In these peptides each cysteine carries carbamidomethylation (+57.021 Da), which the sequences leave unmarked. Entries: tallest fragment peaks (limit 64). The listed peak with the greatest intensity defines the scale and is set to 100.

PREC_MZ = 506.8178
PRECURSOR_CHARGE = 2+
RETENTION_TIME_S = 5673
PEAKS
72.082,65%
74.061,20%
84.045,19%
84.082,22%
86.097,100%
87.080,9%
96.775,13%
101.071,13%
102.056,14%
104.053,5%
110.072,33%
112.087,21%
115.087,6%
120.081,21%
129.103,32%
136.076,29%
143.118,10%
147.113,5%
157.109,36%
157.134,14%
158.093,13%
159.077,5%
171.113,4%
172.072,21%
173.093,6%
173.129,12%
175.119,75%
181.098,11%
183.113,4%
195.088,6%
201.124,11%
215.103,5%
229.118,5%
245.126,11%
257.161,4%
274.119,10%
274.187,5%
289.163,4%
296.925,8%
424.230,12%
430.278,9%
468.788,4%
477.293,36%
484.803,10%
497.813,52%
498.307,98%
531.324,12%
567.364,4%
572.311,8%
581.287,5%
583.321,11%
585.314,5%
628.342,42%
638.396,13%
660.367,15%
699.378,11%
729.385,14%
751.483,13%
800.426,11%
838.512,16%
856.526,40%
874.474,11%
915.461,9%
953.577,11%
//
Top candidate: RPTVLALSR
How sure: 0.98
PTMs: none
Chemical formula: C44H81N15O12
Precursor error: +2.1 ppm
Backbone bonds with an ion: 5 of 8
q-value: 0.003
Peak identities:
| m/z | ion |
|---|---|
| 72.082 | Imm-V |
| 74.061 | Imm-T |
| 86.097 | Imm-L/I |
| 112.087 | Imm-R-NH3 |
| 157.109 | y1-H2O |
| 158.093 | y1-NH3 |
| 173.129 | TV-CO internal |
| 175.119 | y1 |
| 183.113 | TV-H2O internal |
| 201.124 | TV internal |
| 245.126 | y2-NH3 |
| 497.813 | precursor-H2O++ |
| 498.307 | precursor-NH3++ |
| 567.364 | b5 |
| 638.396 | b6 |
| 751.483 | b7 |
| 838.512 | b8 |
| 856.526 | y8 |

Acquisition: Digestion of the proteins employed trypsin. The instrument in this experiment was Q Exactive; ions were fragmented by HCD.